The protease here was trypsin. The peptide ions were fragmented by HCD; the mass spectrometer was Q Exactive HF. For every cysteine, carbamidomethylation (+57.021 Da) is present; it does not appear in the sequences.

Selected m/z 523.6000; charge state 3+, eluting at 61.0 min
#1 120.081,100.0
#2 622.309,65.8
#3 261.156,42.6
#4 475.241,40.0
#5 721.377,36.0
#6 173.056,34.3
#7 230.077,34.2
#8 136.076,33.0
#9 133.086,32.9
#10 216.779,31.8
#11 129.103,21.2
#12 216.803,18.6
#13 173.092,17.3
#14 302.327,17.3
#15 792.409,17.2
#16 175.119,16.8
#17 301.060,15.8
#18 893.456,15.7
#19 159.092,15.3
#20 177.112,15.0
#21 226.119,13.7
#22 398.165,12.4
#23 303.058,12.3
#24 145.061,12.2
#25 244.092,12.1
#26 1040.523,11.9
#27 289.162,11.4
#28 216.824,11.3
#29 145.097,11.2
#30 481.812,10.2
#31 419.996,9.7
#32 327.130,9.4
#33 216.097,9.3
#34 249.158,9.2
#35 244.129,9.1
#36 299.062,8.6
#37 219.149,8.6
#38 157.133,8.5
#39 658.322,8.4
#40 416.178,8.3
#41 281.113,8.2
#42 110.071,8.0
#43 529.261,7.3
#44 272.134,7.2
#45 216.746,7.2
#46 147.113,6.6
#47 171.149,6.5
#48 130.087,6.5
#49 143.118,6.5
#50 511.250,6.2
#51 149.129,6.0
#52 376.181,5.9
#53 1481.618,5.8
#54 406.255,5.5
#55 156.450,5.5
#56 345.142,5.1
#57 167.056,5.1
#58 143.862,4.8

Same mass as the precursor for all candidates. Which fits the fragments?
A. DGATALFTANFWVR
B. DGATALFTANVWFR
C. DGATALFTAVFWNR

The answer is C, DGATALFTAVFWNR. Matched b and y ions by option: 10 for A, 10 for B and 13 for C.

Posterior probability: 0.99
Peak identities: {"imm F": 120.081, "a2+": 145.061, "int(AT-CO)": 145.097, "imm W": 159.092, "b2+": 173.056, "int(AT)": 173.092, "y1+": 175.119, "a3+": 216.097, "int(ATA-H2O)": 226.119, "b3+": 244.092, "int(ATA)": 244.129, "y2-NH3+": 272.134, "y2+": 289.162, "b4-H2O+": 327.130, "b4+": 345.142, "b5-H2O+": 398.165, "b5+": 416.178, "y3+": 475.241, "b6-H2O+": 511.250, "b6+": 529.261, "y4+": 622.309, "b7-H2O+": 658.322, "y5+": 721.377, "y6+": 792.409, "y7+": 893.456, "y8+": 1040.523}